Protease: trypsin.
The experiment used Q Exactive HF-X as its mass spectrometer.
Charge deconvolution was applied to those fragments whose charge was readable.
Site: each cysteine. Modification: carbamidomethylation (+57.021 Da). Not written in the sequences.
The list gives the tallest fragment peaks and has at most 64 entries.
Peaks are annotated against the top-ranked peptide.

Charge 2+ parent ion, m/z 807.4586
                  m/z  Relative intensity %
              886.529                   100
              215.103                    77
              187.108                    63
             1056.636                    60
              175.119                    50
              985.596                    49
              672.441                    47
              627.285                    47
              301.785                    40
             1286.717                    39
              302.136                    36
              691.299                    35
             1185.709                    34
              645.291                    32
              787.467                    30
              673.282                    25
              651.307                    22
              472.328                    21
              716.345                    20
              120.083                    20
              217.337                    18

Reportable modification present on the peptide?
No reportable modification.

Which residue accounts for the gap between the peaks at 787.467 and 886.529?
The observed gap, 99.062, agrees with the residue mass of valine (V), 99.068.

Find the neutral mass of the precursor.
Neutral mass = 2 × (m/z − 1.00728) = 1612.903 Da.

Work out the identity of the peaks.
{"175.119": "y1+", "187.108": "a2+", "215.103": "b2+", "302.136": "int TEA", "472.328": "y4+", "672.441": "y6+", "787.467": "y7+", "886.529": "y8+", "985.596": "y9+", "1056.636": "y10+", "1286.717": "y12+"}

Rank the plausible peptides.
{"DVLTEAVVDSILAIR": "very high, 99%"}

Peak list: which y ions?
y1, y4, y6, y7, y8, y9, y10 and y12.

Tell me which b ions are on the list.
b2.

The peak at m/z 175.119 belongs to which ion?
It is y1+ at m/z 175.119: the last residue (R), charge 1+.

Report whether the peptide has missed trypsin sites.
Missed sites: 0.